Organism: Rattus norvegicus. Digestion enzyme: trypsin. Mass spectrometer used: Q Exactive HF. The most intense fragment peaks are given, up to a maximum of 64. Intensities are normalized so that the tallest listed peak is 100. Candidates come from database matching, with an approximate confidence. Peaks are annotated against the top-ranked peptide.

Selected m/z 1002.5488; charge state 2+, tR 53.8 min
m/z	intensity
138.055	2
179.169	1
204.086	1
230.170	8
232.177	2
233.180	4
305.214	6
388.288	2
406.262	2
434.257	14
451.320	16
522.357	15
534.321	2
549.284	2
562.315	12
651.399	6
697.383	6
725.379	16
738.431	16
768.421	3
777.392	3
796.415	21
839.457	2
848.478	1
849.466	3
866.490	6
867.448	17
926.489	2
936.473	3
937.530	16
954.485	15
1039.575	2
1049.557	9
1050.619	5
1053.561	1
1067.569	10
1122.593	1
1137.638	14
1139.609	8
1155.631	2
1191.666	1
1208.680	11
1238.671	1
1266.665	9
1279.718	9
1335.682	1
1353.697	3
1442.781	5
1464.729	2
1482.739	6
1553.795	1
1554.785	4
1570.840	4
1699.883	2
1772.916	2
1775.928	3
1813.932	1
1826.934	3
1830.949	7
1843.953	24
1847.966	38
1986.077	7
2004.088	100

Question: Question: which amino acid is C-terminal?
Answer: Lysine (K).

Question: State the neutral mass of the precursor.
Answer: Subtract 1.00728 from the m/z and multiply the result by 2: 2003.083 Da.

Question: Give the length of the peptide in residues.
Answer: 13 residues in total.

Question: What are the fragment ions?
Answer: 451.320 y1+ +K(+304.21), 522.357 y2+ +A, 651.399 y3+ +E, 738.431 y4+ +S, 866.490 y5+ +Q, 937.530 y6+ +A, 1050.619 y7+ +L, 1137.638 y8+ +S, 1208.680 y9+ +A, 1279.718 y10+ +A, 1442.781 y11+ +Y, 1570.840 y12+ +Q, 434.257 b1+ +(+304.21)-E, 562.315 b2+ +Q, 725.379 b3+ +Y, 796.415 b4+ +A, 867.448 b5+ +A, 954.485 b6+ +S, 1067.569 b7+ +L, 1266.665 b9+ +AQ, 1353.697 b10+ +S, 1482.739 b11+ +E, 848.478 y5-H2O+, 849.466 y5-NH3+, 936.473 b6-H2O+, 1049.557 b7-H2O+, 1335.682 b10-H2O+, 1464.729 b11-H2O+, 406.262 a1+, 534.321 a2+, 697.383 a3+, 768.421 a4+, 839.457 a5+, 926.489 a6+, 1039.575 a7+, 1238.671 a9+, 2004.088 precursor+, 305.214 intact tag

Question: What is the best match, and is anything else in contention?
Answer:
- (+304.21)-EQYAASLAQSEAK(+304.21) (high)

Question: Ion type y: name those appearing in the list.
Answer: y1, y2, y3, y4, y5, y6, y7, y8, y9, y10, y11 and y12.

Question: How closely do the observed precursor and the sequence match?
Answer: The error is +0.5 ppm, given a calculated m/z of 1002.5483.

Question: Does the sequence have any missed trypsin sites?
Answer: Zero.

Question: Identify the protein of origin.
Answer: Microtubule-actin cross-linking factor 1 (Macf1, D3ZHV2), residues 1794 to 1806.